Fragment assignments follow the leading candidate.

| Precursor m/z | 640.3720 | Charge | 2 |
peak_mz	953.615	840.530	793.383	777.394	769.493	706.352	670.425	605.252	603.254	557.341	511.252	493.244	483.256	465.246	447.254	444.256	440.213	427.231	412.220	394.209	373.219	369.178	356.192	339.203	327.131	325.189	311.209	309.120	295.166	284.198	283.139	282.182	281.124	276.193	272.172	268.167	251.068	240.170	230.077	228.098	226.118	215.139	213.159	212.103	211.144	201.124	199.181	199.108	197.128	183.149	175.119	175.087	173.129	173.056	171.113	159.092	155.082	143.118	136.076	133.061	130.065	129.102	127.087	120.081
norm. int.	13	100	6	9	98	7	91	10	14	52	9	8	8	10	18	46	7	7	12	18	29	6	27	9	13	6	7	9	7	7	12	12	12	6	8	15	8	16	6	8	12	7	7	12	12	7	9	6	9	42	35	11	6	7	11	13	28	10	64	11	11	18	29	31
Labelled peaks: 175.119 (y1) | 373.219 (y3) | 444.256 (y4) | 557.341 (y5) | 670.425 (y6) | 769.493 (y7) | 840.530 (y8) | 953.615 (y9) | 173.056 (b2) | 230.077 (b3) | 327.131 (b4) | 440.213 (b5) | 511.252 (b6) | 356.192 (y3-NH3) | 427.231 (y4-NH3) | 309.120 (b4-H2O) | 493.244 (b6-H2O) | 412.220 (a5) | 483.256 (a6) | 127.087 (int(GP-CO)) | 143.118 (int(AV-CO)) | 155.082 (int(GP)) | 171.113 (int(AV)) | 183.149 (int(PI-CO)) | 199.108 (int(PT)) | 211.144 (int(PI)) | 213.159 (int(VL)) | 268.167 (int(GPI)) | 282.182 (int(PIA)) | 284.198 (int(IAV)) | 339.203 (int(GPIA))
Assignment: GDGPIAVLLAPTR [near certain]
Formula: C57H98N16O17; Explained intensity: 65%; Source protein: RNA helicase (PTSG_00671, F2TX54); Organism: Salpingoeca rosetta; Neutral mass: 1278.729 Da

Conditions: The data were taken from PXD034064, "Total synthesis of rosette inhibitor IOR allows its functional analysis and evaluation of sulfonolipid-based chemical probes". The proteins were cleaved with trypsin.